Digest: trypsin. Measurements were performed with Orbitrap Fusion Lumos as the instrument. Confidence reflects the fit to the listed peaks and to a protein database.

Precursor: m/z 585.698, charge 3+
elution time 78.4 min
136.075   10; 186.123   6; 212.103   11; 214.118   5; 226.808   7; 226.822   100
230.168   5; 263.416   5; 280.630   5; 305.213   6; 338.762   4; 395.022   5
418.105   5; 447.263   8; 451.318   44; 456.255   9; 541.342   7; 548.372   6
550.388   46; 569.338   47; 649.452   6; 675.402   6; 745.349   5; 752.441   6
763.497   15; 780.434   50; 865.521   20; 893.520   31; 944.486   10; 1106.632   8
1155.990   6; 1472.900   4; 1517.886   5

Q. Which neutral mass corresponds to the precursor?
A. Taking the proton mass 1.00728 off the m/z and then multiplying by 3 gives 1754.072 Da.

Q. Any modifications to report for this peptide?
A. Yes. To be listed: a TMTpro tag on K13.

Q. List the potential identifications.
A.
  RADLIPNLVNVVK[TMTpro]: 0.99

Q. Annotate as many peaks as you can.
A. 186.12 [internal-VN-28]; 212.10 [internal-PN]; 214.12 [internal-VN]; 305.21 [tag ion]; 447.26 [b8(2+)]; 451.32 [y1]; 456.26 [b4]; 541.34 [a5]; 550.39 [y2]; 569.34 [b5]; 649.45 [y3]; 752.44 [a7]; 763.50 [y4]; 780.43 [b7]; 865.52 [a8]; 893.52 [b8]; 1106.63 [b10]

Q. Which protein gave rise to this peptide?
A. Probable lipoprotein (lemA, Q6MNN7), residues 45 to 57.

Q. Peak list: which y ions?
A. y1, y2, y3 and y4.